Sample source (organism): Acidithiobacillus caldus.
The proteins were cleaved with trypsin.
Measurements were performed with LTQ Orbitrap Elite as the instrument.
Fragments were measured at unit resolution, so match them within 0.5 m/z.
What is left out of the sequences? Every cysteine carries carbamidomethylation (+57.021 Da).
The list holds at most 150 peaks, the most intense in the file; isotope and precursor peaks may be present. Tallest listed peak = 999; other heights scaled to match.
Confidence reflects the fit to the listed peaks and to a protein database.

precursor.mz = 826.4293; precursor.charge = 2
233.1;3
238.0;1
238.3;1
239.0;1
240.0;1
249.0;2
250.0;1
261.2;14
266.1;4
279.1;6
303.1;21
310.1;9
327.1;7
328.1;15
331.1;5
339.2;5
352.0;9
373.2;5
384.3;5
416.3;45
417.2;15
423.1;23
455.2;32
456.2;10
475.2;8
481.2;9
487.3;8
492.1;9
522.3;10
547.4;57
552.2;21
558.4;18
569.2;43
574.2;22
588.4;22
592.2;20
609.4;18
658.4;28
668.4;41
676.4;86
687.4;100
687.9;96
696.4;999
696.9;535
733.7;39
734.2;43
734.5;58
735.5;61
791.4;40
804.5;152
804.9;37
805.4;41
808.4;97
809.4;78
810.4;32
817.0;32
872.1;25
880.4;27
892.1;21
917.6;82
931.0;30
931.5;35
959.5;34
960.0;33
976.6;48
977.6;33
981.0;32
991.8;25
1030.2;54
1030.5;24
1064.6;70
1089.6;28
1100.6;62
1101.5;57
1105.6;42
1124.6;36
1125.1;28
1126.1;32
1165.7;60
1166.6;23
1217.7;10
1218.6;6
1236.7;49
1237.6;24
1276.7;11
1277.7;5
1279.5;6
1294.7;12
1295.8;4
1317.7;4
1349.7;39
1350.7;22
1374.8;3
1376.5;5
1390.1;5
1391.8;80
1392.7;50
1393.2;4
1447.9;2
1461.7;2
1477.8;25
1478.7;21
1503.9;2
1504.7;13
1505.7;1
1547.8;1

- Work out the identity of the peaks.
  {"696.4": "y(11)++", "804.5": "y(6)", "687.4": "y(11)-H2O++", "676.4": "y(5)", "917.6": "y(7)", "1391.8": "y(11)", "1064.6": "y(8)", "735.5": "b(6)", "1165.7": "y(9)", "547.4": "y(4)", "1392.7": "y(11) isotope", "1236.7": "b(10)", "976.6": "b(8)", "416.3": "y(3)", "1105.6": "b(9)", "1349.7": "b(11)", "959.5": "b(8)-NH3", "977.6": "b(8) isotope", "658.4": "y(5)-H2O", "1477.8": "b(12)", "1237.6": "b(10) isotope", "1166.6": "y(9) isotope", "1350.7": "b(11) isotope", "588.4": "b(5)", "1478.7": "b(12) isotope", "303.1": "y(2)", "417.2": "y(3) isotope"}

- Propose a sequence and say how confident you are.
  {"FLPETFLQEMLQR": "high"}

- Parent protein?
  Aspartate--tRNA(Asp/Asn) ligase (aspS, A0A1E7YMU7), residues 373 to 385.